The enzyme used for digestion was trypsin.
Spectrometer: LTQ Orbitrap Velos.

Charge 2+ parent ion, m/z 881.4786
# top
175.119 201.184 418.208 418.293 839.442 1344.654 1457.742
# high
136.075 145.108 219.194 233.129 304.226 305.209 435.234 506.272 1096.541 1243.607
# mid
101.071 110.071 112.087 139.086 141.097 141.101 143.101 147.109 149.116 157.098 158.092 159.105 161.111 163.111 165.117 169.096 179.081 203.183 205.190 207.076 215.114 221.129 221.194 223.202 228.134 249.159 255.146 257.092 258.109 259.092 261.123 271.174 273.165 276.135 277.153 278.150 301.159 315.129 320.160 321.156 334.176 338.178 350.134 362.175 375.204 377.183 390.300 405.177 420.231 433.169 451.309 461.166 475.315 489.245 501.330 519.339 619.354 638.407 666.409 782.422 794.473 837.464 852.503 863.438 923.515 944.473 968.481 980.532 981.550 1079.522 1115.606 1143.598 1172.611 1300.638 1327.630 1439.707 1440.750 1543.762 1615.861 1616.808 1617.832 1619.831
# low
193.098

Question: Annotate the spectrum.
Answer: 175.12 = y(1) +R, 338.18 = y(2) +Y, 435.23 = y(3) +P, 506.27 = y(4) +A, 619.35 = y(5) +L, 782.42 = y(6) +Y, 839.44 = y(7) +G, 420.23 = y(7)++, 968.48 = y(8) +E, 1096.54 = y(9) +Q, 1243.61 = y(10) +F, 1344.65 = y(11) +T, 418.29 = b(1) +[iTRAQ8plex]-L, 519.34 = b(2) +T, 666.41 = b(3) +F, 794.47 = b(4) +Q, 923.52 = b(5) +E, 980.53 = b(6) +G, 1143.60 = b(7) +Y, 158.09 = y(1)-NH3, 321.16 = y(2)-NH3, 418.21 = y(3)-NH3, 489.25 = y(4)-NH3, 1079.52 = y(9)-NH3, 1327.63 = y(11)-NH3, 501.33 = b(2)-H2O, 390.30 = a(1), 638.41 = a(3), 1115.61 = a(7), 141.10 = int. AP-CO, 169.10 = int. AP, 233.13 = int. PY-CO, 249.16 = int. YL-CO, 258.11 = int. QE, 261.12 = int. PY, 276.14 = int. FQ, 277.15 = int. YL, 315.13 = int. QEG, 334.18 = int. GYL, 350.13 = int. EGY, 377.18 = int. TFQ, 405.18 = int. FQE, 101.07 = immonium Q, 112.09 = immonium R-NH3, 136.08 = immonium Y

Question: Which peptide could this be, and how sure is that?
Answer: [iTRAQ8plex]-LTFQEGYLAPYR [99%]

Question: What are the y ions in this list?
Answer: y1, y2, y3, y4, y5, y6, y7, y8, y9, y10 and y11.

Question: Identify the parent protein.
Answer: Uncharacterized protein (PTTT1_LOCUS52954, A0A8J9TG67), residues 79 to 90.